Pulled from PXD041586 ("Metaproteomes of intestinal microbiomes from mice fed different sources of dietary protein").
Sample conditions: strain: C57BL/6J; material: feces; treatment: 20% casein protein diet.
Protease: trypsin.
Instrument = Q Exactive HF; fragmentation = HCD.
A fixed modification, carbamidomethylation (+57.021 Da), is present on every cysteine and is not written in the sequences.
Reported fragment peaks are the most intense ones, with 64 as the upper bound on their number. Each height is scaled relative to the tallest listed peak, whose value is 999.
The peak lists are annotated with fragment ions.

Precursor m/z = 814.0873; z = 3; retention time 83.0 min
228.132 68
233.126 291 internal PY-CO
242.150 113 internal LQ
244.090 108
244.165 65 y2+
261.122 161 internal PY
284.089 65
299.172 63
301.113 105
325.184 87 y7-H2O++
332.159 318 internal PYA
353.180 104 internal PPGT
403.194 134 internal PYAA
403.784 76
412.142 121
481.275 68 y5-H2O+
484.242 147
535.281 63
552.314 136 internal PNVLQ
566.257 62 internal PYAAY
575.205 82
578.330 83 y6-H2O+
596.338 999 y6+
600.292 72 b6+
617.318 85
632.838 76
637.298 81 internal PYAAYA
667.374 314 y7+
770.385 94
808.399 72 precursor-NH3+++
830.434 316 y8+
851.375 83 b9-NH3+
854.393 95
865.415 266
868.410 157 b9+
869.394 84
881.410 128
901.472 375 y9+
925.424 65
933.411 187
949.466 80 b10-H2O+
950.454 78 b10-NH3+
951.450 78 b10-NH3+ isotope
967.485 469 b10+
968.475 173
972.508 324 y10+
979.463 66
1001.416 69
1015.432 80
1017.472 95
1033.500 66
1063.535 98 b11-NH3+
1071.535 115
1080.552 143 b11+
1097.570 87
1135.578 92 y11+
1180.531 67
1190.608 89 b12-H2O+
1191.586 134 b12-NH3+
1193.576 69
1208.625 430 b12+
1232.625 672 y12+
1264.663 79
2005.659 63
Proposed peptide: LTGEQAGPNVLQPYAAYAPPGTPK
Match confidence: firm
Modified residues: none | Chemical formula: C111H170N28O34 | Intensity explained: 69% | Bond coverage: 12 of 23 | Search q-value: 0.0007 | Specificity: one end was not made by the enzyme | Order not fixed by the main ion series: L1-A6, G7-N9, P19-T22, P23-K24